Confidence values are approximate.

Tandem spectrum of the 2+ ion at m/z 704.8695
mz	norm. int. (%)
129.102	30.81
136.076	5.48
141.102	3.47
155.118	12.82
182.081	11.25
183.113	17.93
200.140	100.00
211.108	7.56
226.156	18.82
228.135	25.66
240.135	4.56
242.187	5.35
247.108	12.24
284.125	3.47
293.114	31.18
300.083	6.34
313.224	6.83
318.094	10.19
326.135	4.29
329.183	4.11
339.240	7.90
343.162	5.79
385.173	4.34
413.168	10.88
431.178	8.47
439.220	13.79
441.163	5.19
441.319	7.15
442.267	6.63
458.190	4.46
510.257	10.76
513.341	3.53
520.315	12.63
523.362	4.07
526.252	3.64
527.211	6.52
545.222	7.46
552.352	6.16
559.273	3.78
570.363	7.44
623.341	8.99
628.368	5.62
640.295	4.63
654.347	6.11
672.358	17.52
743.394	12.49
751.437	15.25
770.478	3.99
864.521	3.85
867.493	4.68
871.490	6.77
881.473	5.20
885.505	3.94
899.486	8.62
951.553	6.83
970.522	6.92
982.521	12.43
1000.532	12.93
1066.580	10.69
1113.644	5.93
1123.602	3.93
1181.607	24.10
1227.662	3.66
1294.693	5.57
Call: NLDDSIKIAKEY
Match confidence: 0.99
Modified residues: none
Elemental formula: C62H101N15O22
Precursor mass error: -0.1 ppm
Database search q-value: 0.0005
Source protein: Bifunctional L-3-cyanoalanine synthase/cysteine synthase (cysl-2, O45679)
Order not fixed by the main ion series: K10-E11
Ion assignments:
200.140 a2
293.114 y2-H2O
228.135 b2
1181.607 y10
751.437 y6
439.220 y3
182.081 y1
510.257 y4
1066.580 y9
318.094 int. DDS
623.341 y5
899.486 b8
431.178 int. LDDS
211.108 b2-NH3
545.222 b5
441.319 int. KIAK
970.522 b9
313.224 int. KIA
951.553 y8
871.490 a8
442.267 int. IAKE
527.211 b5-H2O
300.083 int. DDS-H2O
343.162 b3
1294.693 y11
136.076 immonium Y
242.187 int. IK
881.473 b8-H2O
441.163 b4-NH3
640.295 b6-H2O
458.190 b4
326.135 b3-NH3
329.183 int. AKE
864.521 y7
1227.662 b11

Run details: Sampled organism(s): Caenorhabditis elegans. Meiotic nuclei isolated from young adults; anti-HA immunoprecipitation of SYP-4::HA, SDS-PAGE, in-gel trypsin or chymotrypsin digestion; nanoLC C18 (HSS T3) coupled to Orbitrap Fusion Lumos, positive mode, data-dependent MS/MS; Mascot search with phospho (STY). Sample details: strain: syp-4::ha(ie29); gfp::cosa-1(meIs8); genotype: HA-tagged SYP-4, GFP-tagged COSA-1; material: meiotic nuclei from germline; time: young adult (48 hours after L1); medium: peptone-enriched nematode growth medium with E. coli OP50; treatment: bait: anti-HA antibody (SYP-4::HA); extract: anti-HA immunoprecipitation, in-gel digestion. Peptides were produced with chymotrypsin as the protease.